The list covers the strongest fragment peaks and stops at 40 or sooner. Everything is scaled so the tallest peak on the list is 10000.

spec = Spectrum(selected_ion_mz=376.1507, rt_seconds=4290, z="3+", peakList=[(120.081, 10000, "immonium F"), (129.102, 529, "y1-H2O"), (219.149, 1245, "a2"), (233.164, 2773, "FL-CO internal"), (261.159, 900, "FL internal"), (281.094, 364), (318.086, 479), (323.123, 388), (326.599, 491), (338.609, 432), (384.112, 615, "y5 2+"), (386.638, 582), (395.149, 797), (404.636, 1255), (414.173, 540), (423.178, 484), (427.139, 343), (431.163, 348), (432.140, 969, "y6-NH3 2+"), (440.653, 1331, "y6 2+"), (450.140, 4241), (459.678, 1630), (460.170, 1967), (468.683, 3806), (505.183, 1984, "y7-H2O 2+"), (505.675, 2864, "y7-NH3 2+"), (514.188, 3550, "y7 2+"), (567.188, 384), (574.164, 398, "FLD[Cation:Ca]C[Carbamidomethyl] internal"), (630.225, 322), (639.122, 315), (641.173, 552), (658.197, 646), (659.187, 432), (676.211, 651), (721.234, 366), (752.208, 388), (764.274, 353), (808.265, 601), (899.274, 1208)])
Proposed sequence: VFLDC[Carbamidomethyl]FC[Carbamidomethyl]K, carrying a calcium ion in place of two protons (+37.947 Da) at an undetermined site
Assignment confidence: 25%
Measured neutral mass: 1125.430 Da

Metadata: Digestion: trypsin. Instrument and fragmentation method: Orbitrap Exploris 480, HCD.